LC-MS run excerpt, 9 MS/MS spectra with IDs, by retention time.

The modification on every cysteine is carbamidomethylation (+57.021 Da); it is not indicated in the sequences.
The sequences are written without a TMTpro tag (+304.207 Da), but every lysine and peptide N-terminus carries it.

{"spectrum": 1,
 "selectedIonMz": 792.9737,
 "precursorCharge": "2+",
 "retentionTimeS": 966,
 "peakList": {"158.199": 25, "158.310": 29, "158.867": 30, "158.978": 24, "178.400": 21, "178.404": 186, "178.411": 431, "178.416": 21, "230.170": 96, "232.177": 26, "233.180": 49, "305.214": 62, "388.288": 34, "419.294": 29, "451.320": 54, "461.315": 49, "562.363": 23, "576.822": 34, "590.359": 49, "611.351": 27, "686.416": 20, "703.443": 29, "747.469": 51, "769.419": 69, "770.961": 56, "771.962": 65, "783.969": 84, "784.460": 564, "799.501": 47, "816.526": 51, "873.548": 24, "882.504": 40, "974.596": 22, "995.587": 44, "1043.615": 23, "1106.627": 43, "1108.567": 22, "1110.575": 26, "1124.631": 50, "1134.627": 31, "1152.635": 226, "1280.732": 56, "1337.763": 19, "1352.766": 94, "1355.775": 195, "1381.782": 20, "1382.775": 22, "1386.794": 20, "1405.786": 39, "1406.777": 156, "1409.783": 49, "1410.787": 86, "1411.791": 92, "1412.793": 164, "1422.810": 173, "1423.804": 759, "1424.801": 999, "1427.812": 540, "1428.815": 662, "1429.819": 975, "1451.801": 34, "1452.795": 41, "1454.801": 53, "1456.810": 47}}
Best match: REILGTCK, almost certain, 99%
Modifications: only the fixed ones | Explained intensity: 17% | Source protein: Vinculin (VCL, P18206)
Fragment assignments:
  451.320 y1 +K
  611.351 y2 +C
  769.419 y4 +GT
  882.504 y5 +L
  995.587 y6 +I
  1124.631 y7 +E
  461.315 b1 +R
  590.359 b2 +E
  703.443 b3 +I
  816.526 b4 +L
  873.548 b5 +G
  974.596 b6 +T
  1134.627 b7 +C
  1106.627 y7-H2O
  686.416 b3-NH3
  799.501 b4-NH3
  562.363 a2
  783.969 prec-H2O(2+)
  784.460 prec-NH3(2+)
  305.214 intact tag

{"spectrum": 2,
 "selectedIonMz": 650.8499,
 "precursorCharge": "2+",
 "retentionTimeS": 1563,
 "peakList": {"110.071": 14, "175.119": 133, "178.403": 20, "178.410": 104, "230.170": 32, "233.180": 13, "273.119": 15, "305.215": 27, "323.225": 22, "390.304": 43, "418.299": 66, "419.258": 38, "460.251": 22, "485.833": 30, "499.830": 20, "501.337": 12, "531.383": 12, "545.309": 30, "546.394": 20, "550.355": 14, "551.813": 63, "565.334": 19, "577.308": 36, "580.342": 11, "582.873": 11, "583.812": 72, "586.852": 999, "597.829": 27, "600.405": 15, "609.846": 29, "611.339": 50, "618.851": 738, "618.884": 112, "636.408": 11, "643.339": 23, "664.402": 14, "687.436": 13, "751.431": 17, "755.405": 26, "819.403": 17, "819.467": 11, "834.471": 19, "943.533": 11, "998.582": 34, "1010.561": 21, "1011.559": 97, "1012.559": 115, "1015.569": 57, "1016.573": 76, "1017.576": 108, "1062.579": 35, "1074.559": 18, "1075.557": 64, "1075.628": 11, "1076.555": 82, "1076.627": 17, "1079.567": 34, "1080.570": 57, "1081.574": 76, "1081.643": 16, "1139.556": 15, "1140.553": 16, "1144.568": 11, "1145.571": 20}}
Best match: LM[Oxidation]VSM[Oxidation]LDR, highly likely, 90%
Modifications: oxidation on M2 and oxidation on M5 | Explained intensity: 35% | Source protein: Sorcin (SRI, P30626)
Fragment assignments:
  175.119 y1 +R
  418.299 b1 +L
  565.334 b2 +M[Oxidation]
  664.402 b3 +V
  751.431 b4 +S
  1011.559 b6 +M[Oxidation]L
  273.119 y2-NH3
  819.403 y7-CH4SO
  501.337 b2-CH4SO
  600.405 b3-CH4SO
  687.436 b4-CH4SO
  834.471 b5-CH4SO
  1062.579 b7-CH4SO
  390.304 a1
  636.408 a3
  618.851 prec-CH4SO(2+)
  305.215 intact tag
  1012.559 b6 iso1

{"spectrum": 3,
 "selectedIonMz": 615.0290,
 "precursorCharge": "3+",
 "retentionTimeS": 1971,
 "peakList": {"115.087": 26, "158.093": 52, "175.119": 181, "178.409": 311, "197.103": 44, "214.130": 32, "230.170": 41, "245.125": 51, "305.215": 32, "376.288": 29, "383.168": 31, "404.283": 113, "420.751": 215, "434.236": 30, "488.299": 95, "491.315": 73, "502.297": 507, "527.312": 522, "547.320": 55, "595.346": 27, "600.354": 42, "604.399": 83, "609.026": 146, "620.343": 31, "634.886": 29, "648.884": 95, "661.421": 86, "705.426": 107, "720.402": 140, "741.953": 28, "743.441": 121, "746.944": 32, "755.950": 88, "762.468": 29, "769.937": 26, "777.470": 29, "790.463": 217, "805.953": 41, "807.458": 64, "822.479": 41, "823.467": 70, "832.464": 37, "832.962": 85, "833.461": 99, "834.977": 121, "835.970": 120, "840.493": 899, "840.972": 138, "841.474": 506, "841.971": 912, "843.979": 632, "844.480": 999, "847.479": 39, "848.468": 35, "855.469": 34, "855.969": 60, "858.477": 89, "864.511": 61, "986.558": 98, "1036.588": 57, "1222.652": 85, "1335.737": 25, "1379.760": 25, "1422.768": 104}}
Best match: VSLGEGRPPVLTASR, almost certain, 99%
Modifications: only the fixed ones | Explained intensity: 50% | Source protein: Isoform 6 of Armadillo repeat-containing protein 8 (ARMC8, Q8IUR7-6)
Fragment assignments:
  175.119 y1 +R
  434.236 y4 +TAS
  547.320 y5 +L
  743.441 y7 +PV
  840.493 y8 +P
  420.751 y8(2+)
  527.312 y10(2+) +GR
  620.343 y12(2+) +GE
  720.402 y14(2+) +SL
  404.283 b1 +V
  491.315 b2 +S
  604.399 b3 +L
  661.421 b4 +G
  790.463 b5 +E
  847.479 b6 +G
  502.297 b7(2+) +R
  648.884 b10(2+) +PPV
  705.426 b11(2+) +L
  755.950 b12(2+) +T
  834.977 b14(2+) +AS
  158.093 y1-NH3
  245.125 y2-NH3
  822.479 y8-H2O
  823.467 y8-NH3
  1036.588 y10-NH3
  1222.652 y12-NH3
  1335.737 y13-NH3
  1422.768 y14-NH3
  986.558 b7-NH3
  746.944 b12-H2O(2+)
  376.288 a1
  762.468 a5
  609.026 prec-H2O(3+)
  214.130 GR internal
  305.215 intact tag

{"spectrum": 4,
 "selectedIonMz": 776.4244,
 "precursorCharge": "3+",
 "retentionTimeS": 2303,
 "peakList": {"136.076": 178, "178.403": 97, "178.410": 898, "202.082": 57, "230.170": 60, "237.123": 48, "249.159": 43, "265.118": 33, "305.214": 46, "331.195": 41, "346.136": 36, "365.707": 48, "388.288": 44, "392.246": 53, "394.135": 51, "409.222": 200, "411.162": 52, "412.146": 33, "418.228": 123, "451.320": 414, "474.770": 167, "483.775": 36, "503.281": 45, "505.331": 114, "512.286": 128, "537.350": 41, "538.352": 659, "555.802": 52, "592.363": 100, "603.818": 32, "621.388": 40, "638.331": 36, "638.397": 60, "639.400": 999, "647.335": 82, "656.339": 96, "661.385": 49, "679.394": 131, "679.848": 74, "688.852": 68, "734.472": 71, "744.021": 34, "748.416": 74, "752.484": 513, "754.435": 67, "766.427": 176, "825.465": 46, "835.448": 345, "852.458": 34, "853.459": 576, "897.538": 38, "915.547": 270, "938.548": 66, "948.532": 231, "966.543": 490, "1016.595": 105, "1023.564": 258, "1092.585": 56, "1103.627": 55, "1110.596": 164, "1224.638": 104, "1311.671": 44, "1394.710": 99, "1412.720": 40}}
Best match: SLSSSSIGSNSTYLTSK, almost certain, 99%
Modifications: only the fixed ones | Explained intensity: 71% | Source protein: Adhesion G-protein coupled receptor G6 (ADGRG6, Q86SQ4)
Fragment assignments:
  451.320 y1 +K
  538.352 y2 +S
  639.400 y3 +T
  752.484 y4 +L
  915.547 y5 +Y
  1016.595 y6 +T
  1103.627 y7 +S
  392.246 b1 +S
  505.331 b2 +L
  592.363 b3 +S
  679.394 b4 +S
  766.427 b5 +S
  853.459 b6 +S
  966.543 b7 +I
  1023.564 b8 +G
  1110.596 b9 +S
  1224.638 b10 +N
  1311.671 b11 +S
  1412.720 b12 +T
  621.388 y3-H2O
  734.472 y4-H2O
  897.538 y5-H2O
  661.385 b4-H2O
  748.416 b5-H2O
  835.448 b6-H2O
  948.532 b7-H2O
  1092.585 b9-H2O
  1394.710 b12-H2O
  825.465 a6
  938.548 a7
  202.082 SN internal
  237.123 TY-CO internal
  265.118 TY internal
  346.136 GSNS internal
  136.076 Y immonium
  305.214 intact tag

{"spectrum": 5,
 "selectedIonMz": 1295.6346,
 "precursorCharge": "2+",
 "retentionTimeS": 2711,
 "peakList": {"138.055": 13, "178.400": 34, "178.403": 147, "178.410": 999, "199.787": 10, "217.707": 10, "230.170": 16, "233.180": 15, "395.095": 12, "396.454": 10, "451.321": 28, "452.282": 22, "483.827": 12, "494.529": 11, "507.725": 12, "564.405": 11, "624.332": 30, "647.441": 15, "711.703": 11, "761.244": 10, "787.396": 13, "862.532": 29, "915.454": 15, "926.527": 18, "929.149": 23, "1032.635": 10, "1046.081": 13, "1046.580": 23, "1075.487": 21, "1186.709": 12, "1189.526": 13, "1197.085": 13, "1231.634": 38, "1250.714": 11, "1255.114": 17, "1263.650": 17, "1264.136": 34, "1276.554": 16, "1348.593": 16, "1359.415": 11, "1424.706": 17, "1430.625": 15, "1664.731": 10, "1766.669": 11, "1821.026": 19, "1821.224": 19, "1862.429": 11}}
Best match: FGDYQCNSAM[Oxidation]GISQM[Oxidation]LK, highly likely, 90%
Modifications: oxidation on M10 and oxidation on M15 | Explained intensity: 15% | Source protein: Arginine--tRNA ligase, cytoplasmic (RARS1, P54136)
Fragment assignments:
  451.321 y1 +K
  564.405 y2 +L
  926.527 y5 +SQM[Oxidation]
  452.282 b1 +F
  624.332 b3 +GD
  787.396 b4 +Y
  915.454 b5 +Q
  1075.487 b6 +C
  1189.526 b7 +N
  1276.554 b8 +S
  1664.731 b12
  647.441 y3-CH4SO
  862.532 y5-CH4SO
  1032.635 y7-CH4SO
  1250.714 y9-CH4SO
  1430.625 b10-CH4SO

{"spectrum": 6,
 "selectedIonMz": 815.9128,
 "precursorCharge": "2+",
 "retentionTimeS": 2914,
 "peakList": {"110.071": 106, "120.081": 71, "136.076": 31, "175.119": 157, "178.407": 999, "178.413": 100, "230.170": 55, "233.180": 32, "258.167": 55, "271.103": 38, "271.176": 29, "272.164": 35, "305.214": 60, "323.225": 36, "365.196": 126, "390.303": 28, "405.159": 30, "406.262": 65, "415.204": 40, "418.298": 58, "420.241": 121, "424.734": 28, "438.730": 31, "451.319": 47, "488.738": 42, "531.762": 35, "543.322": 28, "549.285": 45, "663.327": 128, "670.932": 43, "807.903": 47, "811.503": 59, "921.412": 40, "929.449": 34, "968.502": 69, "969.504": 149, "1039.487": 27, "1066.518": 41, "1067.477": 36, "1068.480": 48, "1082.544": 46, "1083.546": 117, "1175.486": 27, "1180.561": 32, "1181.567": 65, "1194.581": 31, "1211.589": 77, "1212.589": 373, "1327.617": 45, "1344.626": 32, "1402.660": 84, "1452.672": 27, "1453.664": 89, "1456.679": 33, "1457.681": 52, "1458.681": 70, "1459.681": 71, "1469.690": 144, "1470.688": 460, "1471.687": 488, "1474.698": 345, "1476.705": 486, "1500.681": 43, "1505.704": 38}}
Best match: DENPCFLYLR, highly likely, 90%
Modifications: only the fixed ones | Explained intensity: 14% | Source protein: ATPase PAAT (PAAT, Q9H8K7)
Fragment assignments:
  175.119 y1 +R
  968.502 y7
  1082.544 y8 +N
  1211.589 y9 +E
  420.241 b1 +D
  549.285 b2 +E
  663.327 b3 +N
  1067.477 b6 +PCF
  1180.561 b7 +L
  271.176 y2-NH3
  1039.487 a6
  120.081 F immonium
  136.076 Y immonium
  305.214 intact tag

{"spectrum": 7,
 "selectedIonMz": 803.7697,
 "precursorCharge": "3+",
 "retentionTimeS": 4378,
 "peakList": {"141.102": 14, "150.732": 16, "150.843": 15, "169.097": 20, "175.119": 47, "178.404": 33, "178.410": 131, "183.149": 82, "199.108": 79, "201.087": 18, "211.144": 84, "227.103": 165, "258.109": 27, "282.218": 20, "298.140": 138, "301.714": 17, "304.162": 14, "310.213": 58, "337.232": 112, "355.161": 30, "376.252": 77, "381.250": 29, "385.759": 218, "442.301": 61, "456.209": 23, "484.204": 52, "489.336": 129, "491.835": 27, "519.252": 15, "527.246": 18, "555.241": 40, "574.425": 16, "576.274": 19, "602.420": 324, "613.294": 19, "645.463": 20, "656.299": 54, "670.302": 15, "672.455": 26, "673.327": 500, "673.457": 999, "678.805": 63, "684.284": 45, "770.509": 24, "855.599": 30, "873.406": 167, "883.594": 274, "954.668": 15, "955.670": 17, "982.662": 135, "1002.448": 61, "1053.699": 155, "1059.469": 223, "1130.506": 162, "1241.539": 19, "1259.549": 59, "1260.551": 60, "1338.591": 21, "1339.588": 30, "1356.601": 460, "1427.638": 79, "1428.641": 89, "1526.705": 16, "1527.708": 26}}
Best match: ALLAPLVAPEAGEAEPGSQER, almost certain, 99%
Modifications: only the fixed ones | Explained intensity: 87% | Source protein: Kinesin light chain 2 (KLC2, Q9H0B6)
Fragment assignments:
  175.119 y1 +R
  304.162 y2 +E
  519.252 y4 +SQ
  576.274 y5 +G
  673.327 y6 +P
  873.406 y8 +AE
  1002.448 y9 +E
  1059.469 y10 +G
  1130.506 y11 +A
  1259.549 y12 +E
  1356.601 y13 +P
  678.805 y13(2+)
  1427.638 y14 +A
  1526.705 y15 +V
  376.252 b1 +A
  489.336 b2 +L
  602.420 b3 +L
  673.457 b4 +A
  770.509 b5 +P
  883.594 b6 +L
  982.662 b7 +V
  1053.699 b8 +A
  656.299 y6-NH3
  1241.539 y12-H2O
  1338.591 y13-H2O
  1339.588 y13-NH3
  574.425 a3
  645.463 a4
  855.599 a6
  954.668 a7
  141.102 AP-CO internal
  169.097 AP internal
  183.149 PL-CO internal
  199.108 PE-CO internal
  201.087 EA internal
  211.144 PL internal
  227.103 PE internal
  258.109 QE internal
  298.140 APE internal
  310.213 PLV internal
  355.161 PEAG internal
  381.250 APLV internal
  484.204 PEAGE internal
  555.241 PEAGEA internal
  955.670 a7 iso1
  1260.551 y12 iso1
  1428.641 y14 iso1
  1527.708 y15 iso1

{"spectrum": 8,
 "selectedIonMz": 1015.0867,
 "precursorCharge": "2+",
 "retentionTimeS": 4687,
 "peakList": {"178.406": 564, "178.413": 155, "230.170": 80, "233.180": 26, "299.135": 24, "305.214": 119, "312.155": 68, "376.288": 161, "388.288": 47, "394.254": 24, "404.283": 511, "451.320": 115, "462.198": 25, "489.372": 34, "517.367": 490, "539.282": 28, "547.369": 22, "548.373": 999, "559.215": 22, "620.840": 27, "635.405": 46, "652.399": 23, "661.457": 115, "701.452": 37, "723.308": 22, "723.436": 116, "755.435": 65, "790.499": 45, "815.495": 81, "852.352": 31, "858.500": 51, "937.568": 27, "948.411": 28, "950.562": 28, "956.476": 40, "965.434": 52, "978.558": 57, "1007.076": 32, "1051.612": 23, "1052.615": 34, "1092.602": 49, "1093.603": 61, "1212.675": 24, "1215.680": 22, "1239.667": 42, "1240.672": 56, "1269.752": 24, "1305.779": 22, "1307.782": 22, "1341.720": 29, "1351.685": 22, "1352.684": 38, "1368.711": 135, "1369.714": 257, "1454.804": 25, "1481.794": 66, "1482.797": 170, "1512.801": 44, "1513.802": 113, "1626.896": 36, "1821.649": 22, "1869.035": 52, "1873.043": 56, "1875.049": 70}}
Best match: VLPSNYNFEIPK, almost certain, 99%
Modifications: only the fixed ones | Explained intensity: 57% | Source protein: 2-(3-amino-3-carboxypropyl)histidine synthase subunit 1 (DPH1, Q9BZG8)
Fragment assignments:
  451.320 y1 +K
  548.373 y2 +P
  661.457 y3 +I
  790.499 y4 +E
  937.568 y5 +F
  1051.612 y6 +N
  1512.801 y10
  404.283 b1 +V
  517.367 b2 +L
  701.452 b4 +PS
  815.495 b5 +N
  978.558 b6 +Y
  1092.602 b7 +N
  1239.667 b8 +F
  1368.711 b9 +E
  1481.794 b10 +I
  1351.685 b9-NH3
  376.288 a1
  489.372 a2
  950.562 a6
  299.135 PSN internal
  462.198 PSNY internal
  723.308 PSNYNF internal
  305.214 intact tag
  1093.603 b7 iso1
  1240.672 b8 iso1

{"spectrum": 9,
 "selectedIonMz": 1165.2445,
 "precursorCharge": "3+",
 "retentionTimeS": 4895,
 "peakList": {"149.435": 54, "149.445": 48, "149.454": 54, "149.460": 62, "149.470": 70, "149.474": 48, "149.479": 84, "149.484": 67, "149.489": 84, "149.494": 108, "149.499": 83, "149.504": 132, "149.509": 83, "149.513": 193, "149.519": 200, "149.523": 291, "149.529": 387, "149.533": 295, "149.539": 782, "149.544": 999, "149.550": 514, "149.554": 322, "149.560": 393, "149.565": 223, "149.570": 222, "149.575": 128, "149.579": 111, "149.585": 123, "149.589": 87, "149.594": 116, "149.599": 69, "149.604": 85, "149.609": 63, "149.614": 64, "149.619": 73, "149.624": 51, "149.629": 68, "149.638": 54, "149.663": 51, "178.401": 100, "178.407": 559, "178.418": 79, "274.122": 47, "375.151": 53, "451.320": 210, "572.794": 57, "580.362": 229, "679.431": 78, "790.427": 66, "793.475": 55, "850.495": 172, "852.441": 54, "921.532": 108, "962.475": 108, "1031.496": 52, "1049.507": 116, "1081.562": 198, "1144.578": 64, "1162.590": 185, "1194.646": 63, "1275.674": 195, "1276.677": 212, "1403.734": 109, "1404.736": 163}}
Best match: LENEGDSLLQTQACLCYICAGNVEK, almost certain, 99%
Modifications: only the fixed ones | Explained intensity: 23% | Source protein: Protein transport protein Sec31A (SEC31A, O94979)
Fragment assignments:
  451.320 y1 +K
  580.362 y2 +E
  679.431 y3 +V
  793.475 y4 +N
  850.495 y5 +G
  921.532 y6 +A
  1081.562 y7 +C
  1194.646 y8 +I
  790.427 b4
  962.475 b6 +GD
  1049.507 b7 +S
  1162.590 b8 +L
  1275.674 b9 +L
  1403.734 b10 +Q
  1031.496 b7-H2O
  1144.578 b8-H2O
  1276.677 b9 iso1
  1404.736 b10 iso1

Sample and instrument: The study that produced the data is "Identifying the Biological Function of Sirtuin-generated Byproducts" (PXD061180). The biological material was derived from Homo sapiens. The sample: strain: HCT116; material: cell lysate; extract: soluble fraction after 48-58 °C heat gradient; multiplexed treatments: water control, O-acetyl-ADP-ribose, ADP-ribose, nicotinamide, NAD, AMP (1 mM each). Enzymatic digestion was performed using trypsin. Data were collected with HCD fragmentation on Orbitrap Fusion Lumos.